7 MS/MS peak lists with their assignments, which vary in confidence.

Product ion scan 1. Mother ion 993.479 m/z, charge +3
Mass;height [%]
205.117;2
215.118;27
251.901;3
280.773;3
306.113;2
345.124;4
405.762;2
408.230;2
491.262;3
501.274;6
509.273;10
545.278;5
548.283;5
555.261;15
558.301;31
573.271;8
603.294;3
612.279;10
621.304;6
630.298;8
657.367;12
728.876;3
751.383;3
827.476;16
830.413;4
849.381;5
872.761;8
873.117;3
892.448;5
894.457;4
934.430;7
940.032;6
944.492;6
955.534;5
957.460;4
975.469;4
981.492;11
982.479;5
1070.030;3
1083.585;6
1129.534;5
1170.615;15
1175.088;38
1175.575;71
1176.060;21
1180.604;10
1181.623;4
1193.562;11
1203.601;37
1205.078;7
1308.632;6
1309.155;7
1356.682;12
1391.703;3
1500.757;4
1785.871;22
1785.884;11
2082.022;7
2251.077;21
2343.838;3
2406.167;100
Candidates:
1. GM(ox)TGPIGPP(ox)GP(ox)AGAP(ox)GDKGESGAQGLVGPTGAR (35%)
2. something else (65%)
Precursor neutral mass: 2977.415 Da
Annotation: 306.11 = b3; 345.12 = b4-18; 501.27 = y5; 509.27 = b6-64; 545.28 = a6; 555.26 = b6-18; 558.30 = y6; 573.27 = b6; 612.28 = b7-18; 630.30 = b7; 657.37 = y7; 827.48 = y9; 955.53 = y10; 1070.03 = y24^2; 1083.59 = y12; 1170.62 = y13; 1175.09 = y26^2; 1203.60 = y27^2; 1308.63 = y29^2; 1356.68 = y15; 2082.02 = y23; 2406.17 = y27

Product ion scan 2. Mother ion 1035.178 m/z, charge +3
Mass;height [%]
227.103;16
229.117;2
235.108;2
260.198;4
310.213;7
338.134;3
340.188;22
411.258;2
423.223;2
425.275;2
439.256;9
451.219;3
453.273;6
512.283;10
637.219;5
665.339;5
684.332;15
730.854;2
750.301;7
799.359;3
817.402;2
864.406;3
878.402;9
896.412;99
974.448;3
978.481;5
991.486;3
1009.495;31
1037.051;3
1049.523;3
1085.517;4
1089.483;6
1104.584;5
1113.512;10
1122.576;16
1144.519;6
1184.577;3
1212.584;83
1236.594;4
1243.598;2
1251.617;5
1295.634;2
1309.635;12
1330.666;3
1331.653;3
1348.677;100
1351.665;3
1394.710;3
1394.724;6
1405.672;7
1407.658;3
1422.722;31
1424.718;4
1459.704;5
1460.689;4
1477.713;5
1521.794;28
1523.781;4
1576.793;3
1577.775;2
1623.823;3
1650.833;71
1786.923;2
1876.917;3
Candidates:
1. YASIC(cam)QMH(cam)GIVPIVEPEILPDGDHDLK (35%)
2. YASIC(cam)QM(cam)HGIVPIVEPEILPDGDHDLK (30%)
3. (cam)-YASIC(cam)QMHGIVPIVEPEILPDGDHDLK (5%)
4. something else (30%)
These differ only in where the modification sits.
Precursor neutral mass: 3102.512 Da
Annotation for the first candidate: 227.10 = int(EP); 229.12 = int(VE); 235.11 = b2; 260.20 = y2; 310.21 = int(IVP); 340.19 = int(PEI); 439.26 = int(PIVE); 453.27 = int(PEIL); 512.28 = y4; 637.22 = int(PDGDHD); 684.33 = y6; 730.85 = y13-17^2; 799.36 = y7; 878.40 = y8-18; 896.41 = y8; 991.49 = b17^2; 1009.50 = y9; 1122.58 = y10; 1251.62 = y11; 1330.67 = y12-18; 1331.65 = y12-17; 1348.68 = y12; 1459.70 = y13-18; 1460.69 = y13-17; 1477.71 = y13; 1576.79 = y14; 1786.92 = y16

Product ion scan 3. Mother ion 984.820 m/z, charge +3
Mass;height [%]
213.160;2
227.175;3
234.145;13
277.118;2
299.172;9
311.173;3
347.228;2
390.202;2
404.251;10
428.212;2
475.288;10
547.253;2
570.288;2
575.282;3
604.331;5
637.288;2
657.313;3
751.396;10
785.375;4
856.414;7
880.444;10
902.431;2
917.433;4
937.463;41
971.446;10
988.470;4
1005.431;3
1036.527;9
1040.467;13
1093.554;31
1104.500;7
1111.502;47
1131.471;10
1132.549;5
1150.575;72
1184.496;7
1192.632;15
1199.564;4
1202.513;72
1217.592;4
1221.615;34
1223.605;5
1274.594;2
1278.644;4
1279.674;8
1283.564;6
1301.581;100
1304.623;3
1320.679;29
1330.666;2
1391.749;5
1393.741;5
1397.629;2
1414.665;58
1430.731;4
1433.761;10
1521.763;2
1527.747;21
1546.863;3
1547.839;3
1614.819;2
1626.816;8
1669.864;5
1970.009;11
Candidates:
1. NM(cam)ITGTSQADC(cam)AVLIVAGGVGEFEAGISK (50%)
2. (cam)-NMITGTSQADC(cam)AVLIVAGGVGEFEAGISK (20%)
3. something else (30%)
These differ only in where the modification sits.
Precursor neutral mass: 2951.438 Da
Annotation for the first candidate: 234.15 = y2; 347.23 = y3; 404.25 = y4; 475.29 = y5; 604.33 = y6; 751.40 = y7; 880.44 = y8; 937.46 = y9; 1036.53 = y10; 1093.55 = y11; 1150.58 = y12; 1221.62 = y13; 1320.68 = y14; 1433.76 = y15; 1546.86 = y16

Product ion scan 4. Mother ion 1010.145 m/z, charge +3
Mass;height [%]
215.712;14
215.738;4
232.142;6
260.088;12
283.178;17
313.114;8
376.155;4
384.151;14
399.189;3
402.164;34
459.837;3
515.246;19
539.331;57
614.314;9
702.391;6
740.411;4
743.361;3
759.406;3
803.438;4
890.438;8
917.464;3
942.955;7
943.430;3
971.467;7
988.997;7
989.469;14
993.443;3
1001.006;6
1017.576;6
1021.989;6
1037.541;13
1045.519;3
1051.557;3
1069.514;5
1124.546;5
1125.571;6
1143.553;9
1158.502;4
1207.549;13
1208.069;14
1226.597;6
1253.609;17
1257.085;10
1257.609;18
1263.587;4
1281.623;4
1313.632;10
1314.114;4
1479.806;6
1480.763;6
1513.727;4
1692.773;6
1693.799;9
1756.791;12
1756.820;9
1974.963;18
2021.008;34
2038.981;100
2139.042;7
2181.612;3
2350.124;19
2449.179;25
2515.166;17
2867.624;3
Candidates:
1. SGDAAIVEMIPGKPMC(triox)VESFSEYPPLGR (35%)
2. something else (65%)
Precursor neutral mass: 3027.413 Da
Annotation: 232.14 = y2; 260.09 = b3; 283.18 = int(PGK); 313.11 = b4-18; 384.15 = b5-18; 402.16 = b5; 515.25 = b6; 539.33 = y5; 614.31 = b7; 702.39 = y6; 743.36 = b8; 1069.51 = y19-17^2; 1143.55 = y20^2; 1208.07 = y21^2; 1257.61 = y22^2; 1263.59 = y11-18; 1281.62 = y11; 1314.11 = y23^2

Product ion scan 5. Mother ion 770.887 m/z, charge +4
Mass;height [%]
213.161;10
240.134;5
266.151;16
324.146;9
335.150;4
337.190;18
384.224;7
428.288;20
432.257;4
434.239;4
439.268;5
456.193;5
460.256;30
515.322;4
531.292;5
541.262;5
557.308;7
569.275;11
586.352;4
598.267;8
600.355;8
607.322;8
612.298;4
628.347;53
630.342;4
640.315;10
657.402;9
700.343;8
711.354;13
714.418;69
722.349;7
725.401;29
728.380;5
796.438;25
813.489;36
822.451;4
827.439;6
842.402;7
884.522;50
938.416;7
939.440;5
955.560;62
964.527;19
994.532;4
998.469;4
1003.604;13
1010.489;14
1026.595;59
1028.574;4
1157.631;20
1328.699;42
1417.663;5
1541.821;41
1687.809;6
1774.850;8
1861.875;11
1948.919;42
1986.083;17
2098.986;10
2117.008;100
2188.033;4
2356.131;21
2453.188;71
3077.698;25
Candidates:
1. PAPPPPAPPAAPASSSNRPPWVTDDNFAQK (90%)
Modifications: none
Formula: C139H206N38O42
Explained intensity: 45%
Precursor neutral mass: 3079.519 Da
Stretches of unproven order: P1-P3, N17-R18, P19-V22, T23-D24, N26-K30
Annotation: 240.13 = int(PAA); 266.15 = b3; 337.19 = int(APPA); 434.24 = int(PAPPA); 460.26 = b5; 531.29 = int(PPAPPA); 557.31 = b6; 600.36 = a7; 607.32 = y5; 628.35 = b7; 700.34 = y12-18^2; 722.35 = y6; 725.40 = b8; 822.45 = b9; 938.42 = y8; 964.53 = b11; 1010.49 = y18^2; 1417.66 = y12; 1687.81 = y14; 1774.85 = y15; 1861.88 = y16; 1948.92 = y17; 2098.99 = y19-18; 2117.01 = y19; 2188.03 = y20; 2356.13 = y22; 2453.19 = y23

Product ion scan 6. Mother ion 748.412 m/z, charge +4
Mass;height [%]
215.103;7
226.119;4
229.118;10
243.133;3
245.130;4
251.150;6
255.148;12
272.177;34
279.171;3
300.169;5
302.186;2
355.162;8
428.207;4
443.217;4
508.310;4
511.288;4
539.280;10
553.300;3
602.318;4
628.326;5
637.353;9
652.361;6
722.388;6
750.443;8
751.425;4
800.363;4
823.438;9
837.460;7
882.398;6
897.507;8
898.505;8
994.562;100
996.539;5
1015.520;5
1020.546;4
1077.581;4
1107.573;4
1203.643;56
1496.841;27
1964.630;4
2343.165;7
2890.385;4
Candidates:
1. WLPAGEALLQMITIHLPSPVTAQK(cam)YR (35%)
2. something else (65%)
Precursor neutral mass: 2989.619 Da
Annotation: 226.12 = int(PAG); 272.18 = a2; 300.17 = b2; 539.28 = int(PAGEAL); 602.32 = y10^2; 722.39 = y5; 823.44 = y6; 1020.55 = y17^2; 1203.64 = y10

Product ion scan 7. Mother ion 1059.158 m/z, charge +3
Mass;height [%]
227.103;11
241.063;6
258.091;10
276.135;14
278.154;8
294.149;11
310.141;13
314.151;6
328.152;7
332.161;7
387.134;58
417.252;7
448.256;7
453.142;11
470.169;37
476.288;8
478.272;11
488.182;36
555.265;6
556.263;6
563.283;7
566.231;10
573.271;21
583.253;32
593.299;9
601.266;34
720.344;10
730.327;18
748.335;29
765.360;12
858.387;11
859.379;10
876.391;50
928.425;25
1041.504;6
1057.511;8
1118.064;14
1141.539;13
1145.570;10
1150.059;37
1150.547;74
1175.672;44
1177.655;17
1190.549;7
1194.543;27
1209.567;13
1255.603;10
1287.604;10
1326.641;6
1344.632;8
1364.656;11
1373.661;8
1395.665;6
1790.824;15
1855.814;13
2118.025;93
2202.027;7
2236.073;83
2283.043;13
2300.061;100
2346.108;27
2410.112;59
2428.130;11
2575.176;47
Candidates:
1. C(cam)PETLFQPSFIGM(ox)ESAGIHETTYN(deam)GIMK (90%)
Modifications: carbamidomethylation on C1, oxidation on M13 and deamidation on N24
Formula: C139H211N33O46S3
Explained intensity: 68%
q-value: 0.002
Precursor neutral mass: 3174.452 Da
Stretches of unproven order: C1-P2, P8-I11, G12-A16, G17-I18, H19-Y23, G25-I26, M27-K28
Annotation: 227.10 = int(PE); 258.09 = b2; 276.14 = int(FQ); 278.15 = y2; 310.14 = int(PET-18); 314.15 = int(PSF-18); 328.15 = int(PET); 332.16 = int(PSF); 387.13 = b3; 448.26 = y4; 470.17 = b4-18; 488.18 = b4; 563.28 = y5; 573.27 = a5; 583.25 = b5-18; 601.27 = b5; 720.34 = a6; 730.33 = b6-18; 748.34 = b6; 858.39 = b7-18; 859.38 = b7-17; 876.39 = b7; 928.43 = y17^2; 1141.54 = y21-18^2; 1150.55 = y21^2; 1194.54 = y10; 1344.63 = y24^2; 1364.66 = y12; 1855.81 = y17; 2236.07 = y21-64; 2283.04 = y21-17; 2300.06 = y21; 2410.11 = y22-18; 2428.13 = y22; 2575.18 = y23

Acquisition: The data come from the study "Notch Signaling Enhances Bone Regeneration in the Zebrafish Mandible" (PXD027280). The biological source of the sample is Danio rerio. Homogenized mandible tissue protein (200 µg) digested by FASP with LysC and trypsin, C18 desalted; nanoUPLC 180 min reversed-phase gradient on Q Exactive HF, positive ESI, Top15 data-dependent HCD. Peptides were generated by digestion with trypsin. Acquired on Q Exactive HF. Multiply charged fragments may be listed at their singly charged m/z, since the data were charge-deconvoluted.